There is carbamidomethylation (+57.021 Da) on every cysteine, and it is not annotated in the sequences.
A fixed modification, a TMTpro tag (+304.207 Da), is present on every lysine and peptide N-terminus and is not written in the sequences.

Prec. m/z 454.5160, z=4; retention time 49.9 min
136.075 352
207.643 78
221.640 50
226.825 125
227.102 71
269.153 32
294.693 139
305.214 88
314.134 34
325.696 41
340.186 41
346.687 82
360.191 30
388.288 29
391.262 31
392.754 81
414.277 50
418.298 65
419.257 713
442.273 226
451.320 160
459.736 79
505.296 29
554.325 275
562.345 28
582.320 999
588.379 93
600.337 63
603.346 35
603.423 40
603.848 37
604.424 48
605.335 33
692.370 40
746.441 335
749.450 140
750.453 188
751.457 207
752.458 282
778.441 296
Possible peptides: {"HYSPEIPVHK": "99%"}
Modifications: only the fixed ones
Elemental formula: C72[13C]14H133N17[15N]4O21
Theoretical neutral mass: 1814.0336 Da
Matched intensity: 27%
Bonds covered: 7 of 9
Species: Bdellovibrio bacteriovorus
Residues whose order the peaks leave open: P4-E5, P7-V8
Peak assignments: y1 (451.320), y2 (588.379), y2++ (294.693), y4++ (392.754), y7++ (562.345), b1 (442.273), b1++ (221.640), b2 (605.335), b3 (692.370), b3++ (346.687), b5++ (459.736), a1 (414.277), SPE internal (314.134), PEI internal (340.186), immonium Y (136.075), intact tag (305.214)

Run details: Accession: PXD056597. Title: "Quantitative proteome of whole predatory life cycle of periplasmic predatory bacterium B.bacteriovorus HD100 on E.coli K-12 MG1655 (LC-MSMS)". The sample comes from Bdellovibrio bacteriovorus HD100. Conditions of this sample: strain: HD100 and K-12 MG1655; material: cell pellet; genotype: wild type; medium: Ca/HEPES buffer. Peptides were produced with trypsin as the protease. The experiment used Orbitrap Fusion Lumos as its mass spectrometer.